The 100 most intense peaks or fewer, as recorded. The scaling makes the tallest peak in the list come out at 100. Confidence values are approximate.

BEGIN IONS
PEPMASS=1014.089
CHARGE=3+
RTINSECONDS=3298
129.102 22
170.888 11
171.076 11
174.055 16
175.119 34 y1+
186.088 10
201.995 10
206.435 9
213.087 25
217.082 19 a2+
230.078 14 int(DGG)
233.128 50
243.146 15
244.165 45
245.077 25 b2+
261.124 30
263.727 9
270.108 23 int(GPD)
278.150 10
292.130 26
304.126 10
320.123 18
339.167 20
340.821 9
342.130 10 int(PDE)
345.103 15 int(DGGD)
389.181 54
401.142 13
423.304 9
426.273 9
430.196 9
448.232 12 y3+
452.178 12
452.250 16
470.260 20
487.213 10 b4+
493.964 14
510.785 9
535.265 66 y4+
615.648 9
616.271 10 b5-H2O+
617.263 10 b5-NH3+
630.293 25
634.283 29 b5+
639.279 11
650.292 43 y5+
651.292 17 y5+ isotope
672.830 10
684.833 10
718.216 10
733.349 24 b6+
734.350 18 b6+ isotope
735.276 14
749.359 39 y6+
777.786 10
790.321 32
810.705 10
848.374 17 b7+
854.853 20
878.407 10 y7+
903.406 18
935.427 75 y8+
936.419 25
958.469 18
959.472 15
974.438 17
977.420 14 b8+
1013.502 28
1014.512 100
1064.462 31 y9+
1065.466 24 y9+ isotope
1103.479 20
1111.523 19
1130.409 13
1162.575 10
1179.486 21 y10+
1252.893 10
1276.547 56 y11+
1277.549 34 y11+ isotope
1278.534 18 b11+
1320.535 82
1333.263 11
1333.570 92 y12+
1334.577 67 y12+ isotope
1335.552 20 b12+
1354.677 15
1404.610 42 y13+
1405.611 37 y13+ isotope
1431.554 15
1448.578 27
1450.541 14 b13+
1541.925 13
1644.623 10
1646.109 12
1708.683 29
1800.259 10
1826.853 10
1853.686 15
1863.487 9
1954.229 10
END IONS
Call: DENKFVDEEDGGDGQAGPDEGEVDSC(+57.02)LR via the M+1 peak (90%)
Modifications: carbamidomethylation on C26 | Molecular formula: C121H183N35O55S | Monoisotopic mass: 3038.2319 Da | Matched intensity: 44% | Backbone bonds with an ion: 21 of 27 | Protein: Actin-related protein 2/3 complex subunit 5 (ARPC5, O15511) | Protein positions: 20-47 | Protein's organism: Homo sapiens | Order not shown by the fragments: D1-E2, N3-K4, E9-G11, G14-Q15, C26-L27

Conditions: Material from Homo sapiens was analysed. Sample details: clinical group: histologically normal; time: adult; material: gallbladder; extract: basic reversed-phase peptide fractionation; method: basic reversed-phase fractionation, LTQ Orbitrap Elite; fraction: 10. Fragmentation was done with HCD.